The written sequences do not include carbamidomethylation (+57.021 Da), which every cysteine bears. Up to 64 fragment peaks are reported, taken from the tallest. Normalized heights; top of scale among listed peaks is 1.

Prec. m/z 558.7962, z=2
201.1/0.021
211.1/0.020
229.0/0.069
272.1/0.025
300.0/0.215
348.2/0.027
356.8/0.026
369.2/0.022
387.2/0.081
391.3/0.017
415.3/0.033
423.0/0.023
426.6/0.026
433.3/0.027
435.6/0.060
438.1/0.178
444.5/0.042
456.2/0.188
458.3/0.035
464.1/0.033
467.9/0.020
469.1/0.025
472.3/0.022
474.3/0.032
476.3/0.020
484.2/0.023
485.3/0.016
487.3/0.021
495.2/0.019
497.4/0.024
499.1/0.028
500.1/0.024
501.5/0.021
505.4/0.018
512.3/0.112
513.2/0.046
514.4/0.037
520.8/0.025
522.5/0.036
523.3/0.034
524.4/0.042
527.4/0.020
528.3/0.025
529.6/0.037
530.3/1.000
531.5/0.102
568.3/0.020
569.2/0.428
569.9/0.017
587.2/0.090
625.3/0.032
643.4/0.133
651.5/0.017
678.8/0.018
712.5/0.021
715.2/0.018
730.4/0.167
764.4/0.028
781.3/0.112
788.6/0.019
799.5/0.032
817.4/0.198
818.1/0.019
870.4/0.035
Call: [+27.9949]-SLASSLPGQTK (prob. 90%)
Molecular formula: C47H81N13O18
Monoisotopic mass: 1115.5823 Da
Precursor mass error: -3.9 ppm
Share of listed intensity explained: 64%
Bonds covered: 5 of 10
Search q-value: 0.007
Neutral mass: 1115.578 Da
Matched peaks: {"a2": 201.1, "b2-H2O": 211.1, "a3": 272.1, "b3": 300.0, "b4": 387.2, "y4-H2O": 415.3, "y4": 433.3, "b5-H2O": 456.2, "b5": 474.3, "y5-H2O": 512.3, "y5": 530.3, "b6-H2O": 569.2, "b6": 587.2, "y6-H2O": 625.3, "y6": 643.4, "y7": 730.4, "y8": 817.4, "y9-H2O": 870.4}

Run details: Protease: trypsin. The peptide ions were fragmented by CID; the mass spectrometer was LTQ Orbitrap Elite. Fragment masses are of low resolution, good to about 0.5 m/z.